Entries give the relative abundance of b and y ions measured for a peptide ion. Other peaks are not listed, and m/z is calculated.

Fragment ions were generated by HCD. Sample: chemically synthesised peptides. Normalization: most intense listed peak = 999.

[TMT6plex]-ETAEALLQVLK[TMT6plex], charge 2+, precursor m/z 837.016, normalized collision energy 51
	359.213|629 b1
	376.276|260 y1
	460.260|460 b2
	489.360|140 y2
	531.298|410 b3
	588.428|40 y3
	660.340|999 b4
	716.487|10 y4
	731.377|659 b5
	844.461|200 b6
	957.545|30 b7

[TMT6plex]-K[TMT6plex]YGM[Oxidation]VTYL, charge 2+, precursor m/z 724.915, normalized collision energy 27
	295.165|110 y2
	396.213|40 y3
	477.778|100 b4^2
	527.312|340 b5^2
	577.836|909 b6^2
	587.428|70 b1
	659.367|999 b7^2
	750.491|20 b2
	807.513|20 b3
	862.401|10 y7
	954.548|30 b4
	1053.617|40 b5
	1154.664|30 b6

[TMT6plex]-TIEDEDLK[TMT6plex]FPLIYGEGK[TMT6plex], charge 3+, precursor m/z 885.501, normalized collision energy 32
	331.218|140 b1
	376.276|80 y1
	433.297|260 y2
	444.302|100 b2
	553.326|60 y8^2
	562.340|60 y3
	573.345|100 b3
	619.361|350 y4
	626.861|30 y9^2
	688.371|310 b4
	701.895|709 b8^2
	775.429|999 b9^2
	782.425|589 y5
	805.490|120 y10^2
	817.414|80 b5
	823.956|120 b10^2
	862.032|799 y11^2
	880.498|599 b11^2
	895.509|240 y6
	919.545|100 y12^2
	932.441|500 b6
	937.040|509 b12^2
	984.066|280 y13^2
	1008.593|60 y7
	1018.571|200 b13^2
	1041.580|100 y14^2
	1045.525|70 b7
	1047.082|50 b14^2
	1105.646|599 y8
	1111.604|130 b15^2
	1140.114|20 b16^2
	1162.643|110 y16^2
	1252.714|180 y9
	1402.783|50 b8
	1549.851|50 b9

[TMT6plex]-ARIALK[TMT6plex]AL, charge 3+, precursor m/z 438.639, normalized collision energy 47
	132.102|400 y1
	203.139|200 y2
	229.158|999 b2^2
	285.700|75 b3^2
	301.207|649 b1
	321.218|225 b4^2
	377.760|175 b5^2
	429.305|225 y6^2
	457.308|275 b2
	560.397|599 y3
	570.393|200 b3
	641.430|200 b4
	673.481|125 y4
	744.518|200 y5
	754.514|549 b5

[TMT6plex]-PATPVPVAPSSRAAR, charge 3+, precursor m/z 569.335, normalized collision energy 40
	175.119|320 y1
	246.156|20 y2
	280.667|20 y5^2
	317.193|60 y3
	327.223|10 b1
	372.709|170 y7^2
	398.260|250 b2
	408.228|110 y8^2
	457.762|20 y9^2
	473.294|20 y4
	499.308|999 b3
	506.288|470 y10^2
	555.823|20 y11^2
	560.326|20 y5
	596.361|30 b4
	604.349|130 y12^2
	647.358|20 y6
	654.873|40 y13^2
	690.391|30 y14^2
	695.429|749 b5
	730.925|20 b13^2
	744.411|250 y7
	766.443|70 b14^2
	792.482|10 b6
	815.448|130 y8
	891.550|50 b7
	914.517|70 y9
	962.587|40 b8
	1011.569|310 y10
	1110.638|20 y11
	1207.691|110 y12
	1379.775|10 y14

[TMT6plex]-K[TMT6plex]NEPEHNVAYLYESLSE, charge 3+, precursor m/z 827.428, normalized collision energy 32
	148.060|94 y1
	235.092|337 y2
	415.760|40 b3^2
	528.808|67 b5^2
	587.428|27 b1
	597.338|162 b6^2
	654.359|500 b7^2
	701.471|13 b2
	703.893|567 b8^2
	739.412|999 b9^2
	820.943|945 b10^2
	830.514|67 b3
	877.486|513 b11^2
	959.017|67 b12^2
	1023.538|81 b13^2
	1056.609|40 b5
	1067.054|27 b14^2
	1193.668|13 b6

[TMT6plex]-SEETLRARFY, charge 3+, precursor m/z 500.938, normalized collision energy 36
	182.081|160 y1
	317.202|150 b1
	329.150|100 y2
	413.240|50 y6^2
	446.245|899 b2
	463.764|380 y7^2
	473.264|160 b6^2
	485.251|80 y3
	508.782|60 b7^2
	528.285|210 y8^2
	556.288|460 y4
	575.287|999 b3
	592.807|140 y9^2
	676.335|579 b4
	789.419|90 b5

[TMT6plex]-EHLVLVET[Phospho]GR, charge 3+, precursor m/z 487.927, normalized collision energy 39
	175.119|100 y1
	232.140|100 y2
	248.639|170 b2^2
	305.182|180 b3^2
	354.716|70 b4^2
	359.213|250 b1
	411.258|10 b5^2
	496.272|999 b2
	609.356|240 b3
	641.265|20 y5
	708.424|60 b4
	754.349|20 y6

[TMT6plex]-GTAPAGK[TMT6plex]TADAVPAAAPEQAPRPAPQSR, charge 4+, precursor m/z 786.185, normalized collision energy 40
	175.119|158 y1
	262.151|21 y2
	287.192|63 b1
	388.239|137 b2
	454.757|63 y8^2
	459.276|242 b3
	487.262|74 y4
	490.275|42 y9^2
	521.326|116 b7^2
	554.305|252 y10^2
	556.329|21 b4
	571.850|84 b8^2
	607.369|63 b9^2
	627.366|63 b5
	655.352|242 y6
	664.882|999 b10^2
	667.352|116 y12^2
	684.388|32 b6
	700.401|620 b11^2
	702.871|53 y13^2
	738.389|53 y14^2
	749.935|599 b12^2
	773.908|53 y15^2
	798.461|32 b13^2
	822.434|768 y16^2
	829.796|11 b22^3
	833.980|105 b14^2
	839.124|21 y23^3
	869.499|105 b15^2
	871.968|84 y17^2
	895.154|126 y25^3
	905.017|95 b16^2
	907.487|410 y18^2
	908.506|116 y8
	918.833|32 y26^3
	952.516|21 y27^3
	965.000|63 y19^2
	979.543|11 y9
	989.873|74 b27^3
	1000.519|53 y20^2
	1018.065|11 b18^2
	1051.043|74 y21^2
	1107.602|11 y10
	1328.757|21 b10
	1333.697|42 y12
	1399.795|21 b11
	1404.734|11 y13
	1498.863|32 b12
	1643.861|32 y16

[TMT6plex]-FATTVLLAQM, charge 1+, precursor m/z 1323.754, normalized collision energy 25
	377.239|60 b1
	448.276|90 b2
	549.323|100 b3
	575.322|10 y5
	650.371|200 b4
	749.440|659 b5
	862.524|939 b6
	975.608|999 b7
	1046.645|749 b8
	1174.703|350 b9

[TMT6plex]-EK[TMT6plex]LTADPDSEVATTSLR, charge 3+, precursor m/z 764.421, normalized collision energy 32
	175.119|60 y1
	358.739|20 b2^2
	359.213|10 b1
	415.281|30 b3^2
	465.805|50 b4^2
	501.323|40 b5^2
	558.837|999 b6^2
	577.330|20 y5
	588.299|20 y11^2
	648.367|50 y6
	664.877|110 b8^2
	708.393|20 b9^2
	747.436|50 y7
	772.914|90 b10^2
	822.448|40 b11^2
	857.967|30 b12^2
	876.479|20 y8
	963.511|110 y9
	967.026|10 y16^2
	1078.537|20 y10
	1116.667|40 b6
	1175.590|330 y11
	1290.617|10 y12
	1361.654|10 y13

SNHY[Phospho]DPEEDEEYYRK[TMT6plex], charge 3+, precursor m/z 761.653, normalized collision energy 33
	202.082|20 b2
	339.141|190 b3
	376.276|60 y1
	429.755|70 y4^2
	494.277|80 y5^2
	558.798|280 y6^2
	582.171|100 b4
	616.311|80 y7^2
	680.833|80 y8^2
	697.198|190 b5
	745.354|40 y9^2
	793.880|999 y10^2
	851.394|260 y11^2
	858.503|10 y4
	923.293|20 b7
	972.909|230 y12^2
	1041.438|20 y13^2
	1052.336|10 b8
	1167.363|20 b9
	1296.405|10 b10

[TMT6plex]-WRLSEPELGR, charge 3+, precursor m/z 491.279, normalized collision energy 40
	175.119|999 y1
	232.140|130 y2
	286.164|110 y5^2
	286.679|220 b2^2
	345.224|519 y3
	386.737|110 b4^2
	416.250|170 b1
	451.258|350 b5^2
	474.267|260 y4
	499.785|170 b6^2
	528.793|40 y9^2
	564.306|440 b7^2
	571.320|949 y5
	620.848|40 b8^2
	649.359|130 b9^2
	700.362|50 y6
	787.394|200 y7
	900.479|140 y8
	1127.605|90 b7

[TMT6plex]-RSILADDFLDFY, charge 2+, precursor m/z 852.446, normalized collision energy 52
	182.081|370 y1
	329.150|120 y2
	386.271|300 b1
	443.271|999 b6^2
	473.303|180 b2
	500.785|759 b7^2
	586.387|320 b3
	699.471|330 b4
	770.509|250 b5
	885.536|869 b6
	1000.562|949 b7